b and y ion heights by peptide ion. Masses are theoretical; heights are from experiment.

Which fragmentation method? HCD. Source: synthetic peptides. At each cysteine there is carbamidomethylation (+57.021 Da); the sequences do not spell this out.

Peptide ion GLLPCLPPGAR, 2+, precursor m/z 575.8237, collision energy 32
171.113 160 = b(2), 175.119 120 = y(1), 284.197 70 = b(3), 385.703 30 = y(7)^2+, 400.230 60 = y(4),
434.229 999 = y(8)^2+, 490.771 70 = y(9)^2+, 497.283 649 = y(5), 541.280 40 = b(5), 610.367 270 = y(6),
770.398 170 = y(7), 867.451 889 = y(8), 905.491 140 = b(9)

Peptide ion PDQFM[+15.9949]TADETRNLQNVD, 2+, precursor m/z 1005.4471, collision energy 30
213.087 300 = b(2), 233.113 70 = y(2), 341.146 999 = b(3), 475.215 50 = y(4), 488.214 320 = b(4),
635.249 170 = b(5), 711.801 150 = b(12)^2+, 768.343 150 = b(13)^2+, 807.334 80 = b(7), 832.373 350 = b(14)^2+,
889.394 719 = b(15)^2+, 922.361 110 = b(8), 938.928 290 = b(16)^2+, 959.490 310 = y(8), 1088.533 210 = y(9),
1203.560 320 = y(10), 1274.597 410 = y(11), 1375.645 549 = y(12), 1522.680 180 = y(13), 1535.679 110 = b(13),
1669.749 90 = y(14)

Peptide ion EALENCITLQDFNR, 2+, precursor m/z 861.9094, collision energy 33
175.119 130 = y(1), 201.087 460 = b(2), 289.162 100 = y(2), 314.171 150 = b(3), 436.230 420 = y(3),
443.214 60 = b(4), 551.257 310 = y(4), 557.257 80 = b(5), 679.316 410 = y(5), 717.287 50 = b(6),
792.400 350 = y(6), 893.448 999 = y(7), 1006.532 400 = y(8), 1166.562 280 = y(9), 1280.605 350 = y(10),
1409.648 170 = y(11), 1522.732 20 = y(12)

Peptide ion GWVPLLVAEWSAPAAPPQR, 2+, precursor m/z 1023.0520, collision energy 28
175.119 30 = y(1), 244.108 340 = b(2), 343.176 110 = b(3), 400.230 40 = y(3), 440.229 30 = b(4),
497.283 999 = y(4), 553.313 50 = b(5), 568.320 90 = y(5), 639.357 20 = y(6), 666.397 220 = b(6),
736.410 789 = y(7), 765.466 170 = b(7), 807.447 330 = y(8), 836.503 90 = b(8), 851.967 340 = y(16)^2+,
894.479 400 = y(9), 901.502 20 = y(17)^2+, 965.545 90 = b(9), 1080.558 320 = y(10), 1151.625 70 = b(10),
1209.601 210 = y(11), 1238.657 40 = b(11), 1280.638 420 = y(12), 1309.694 40 = b(12), 1379.707 200 = y(13),
1492.791 50 = y(14), 1548.821 30 = b(15), 1605.875 10 = y(15), 1702.927 80 = y(16)

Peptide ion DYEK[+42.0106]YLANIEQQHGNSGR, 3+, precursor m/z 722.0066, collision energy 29
175.119 80 = y(1), 232.140 50 = y(2), 279.098 280 = b(2), 408.140 80 = b(3), 463.219 190 = b(7)^2+,
490.237 340 = y(5), 506.731 90 = y(9)^2+, 563.273 190 = y(10)^2+, 578.246 290 = b(4), 620.295 450 = y(11)^2+,
627.296 250 = y(6), 655.813 969 = y(12)^2+, 712.355 999 = y(13)^2+, 755.354 110 = y(7), 793.887 909 = y(14)^2+,
878.940 350 = y(15)^2+, 883.413 300 = y(8), 943.461 110 = y(16)^2+, 1012.456 370 = y(9), 1239.583 90 = y(11),
1310.620 100 = y(12)

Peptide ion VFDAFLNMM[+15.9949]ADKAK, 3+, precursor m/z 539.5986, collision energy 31
147.113 250 = y(1), 218.150 150 = y(2), 247.144 260 = b(2), 346.245 190 = y(3), 362.171 140 = b(3),
405.696 60 = y(7)^2+, 433.208 30 = b(4), 461.272 110 = y(4), 462.717 90 = y(8)^2+, 519.260 270 = y(9)^2+,
532.309 200 = y(5), 592.794 460 = y(10)^2+, 628.312 410 = y(11)^2+, 679.344 270 = y(6), 685.826 999 = y(12)^2+,
759.360 480 = y(13)^2+, 810.385 270 = y(7), 924.428 629 = y(8), 1037.512 320 = y(9), 1184.580 70 = y(10)